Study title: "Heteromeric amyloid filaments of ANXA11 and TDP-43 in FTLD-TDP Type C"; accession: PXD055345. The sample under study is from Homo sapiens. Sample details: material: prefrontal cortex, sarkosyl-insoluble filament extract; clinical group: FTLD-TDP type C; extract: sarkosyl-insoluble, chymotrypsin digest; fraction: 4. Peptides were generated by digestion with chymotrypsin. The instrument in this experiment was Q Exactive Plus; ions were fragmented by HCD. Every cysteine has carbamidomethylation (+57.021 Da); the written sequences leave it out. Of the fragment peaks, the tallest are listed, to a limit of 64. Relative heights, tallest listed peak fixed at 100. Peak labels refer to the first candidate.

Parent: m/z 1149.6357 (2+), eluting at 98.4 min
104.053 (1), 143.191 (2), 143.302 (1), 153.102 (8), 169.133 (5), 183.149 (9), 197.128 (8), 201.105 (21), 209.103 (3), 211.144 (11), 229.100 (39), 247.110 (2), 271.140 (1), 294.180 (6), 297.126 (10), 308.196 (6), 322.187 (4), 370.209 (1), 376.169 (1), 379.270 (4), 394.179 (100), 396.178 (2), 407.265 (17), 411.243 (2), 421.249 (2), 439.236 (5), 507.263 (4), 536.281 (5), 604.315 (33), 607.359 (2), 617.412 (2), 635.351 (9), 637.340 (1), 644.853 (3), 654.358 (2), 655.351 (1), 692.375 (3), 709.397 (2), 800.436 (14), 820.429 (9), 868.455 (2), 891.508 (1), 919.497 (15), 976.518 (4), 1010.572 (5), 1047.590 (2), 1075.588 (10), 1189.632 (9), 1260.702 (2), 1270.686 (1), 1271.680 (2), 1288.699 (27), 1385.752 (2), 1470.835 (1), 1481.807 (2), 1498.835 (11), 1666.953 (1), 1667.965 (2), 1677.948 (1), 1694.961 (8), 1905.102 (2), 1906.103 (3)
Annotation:
394.179 → y3
229.100 → PM internal
604.315 → y5
1288.699 → b13
201.105 → PM-CO internal
407.265 → VPIP internal
919.497 → b9
800.436 → y7
1498.835 → b15
211.144 → PI internal
297.126 → y2
1075.588 → b11
1189.632 → b12
820.429 → b8
183.149 → PI-CO internal
635.351 → b6
1694.961 → b17
197.128 → VP internal
294.180 → PVP internal
308.196 → PIP internal
1010.572 → y9
439.236 → PLPM internal
169.133 → VP-CO internal
536.281 → b5
322.187 → b3
976.518 → b10
507.263 → y4
1906.103 → b19 13C
644.853 → b13²⁺
209.103 → b2
692.375 → b7
1260.702 → a13
1905.102 → b19
1271.680 → b13-NH3
1385.752 → b14
1667.965 → a17 13C
1481.807 → b15-NH3
607.359 → a6
1047.590 → a11
370.209 → VGVN internal
1470.835 → a15
891.508 → a9
1666.953 → a17
104.053 → imm. M
1270.686 → b13-H2O
376.169 → y3-H2O
271.140 → GVN internal
Proposed sequence: AHLVDVGQVGVNVPIPVPLPMF (0.99)
Calculated monoisotopic mass: 2297.2606 Da
Error: -1.6 ppm
Bond coverage: 17 of 21
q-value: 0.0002
Source protein: Methylmalonate-semialdehyde/malonate-semialdehyde dehydrogenase [acylating], mitochondrial (ALDH6A1, Q02252)
Organism: Homo sapiens
Observed mass: 2297.257 Da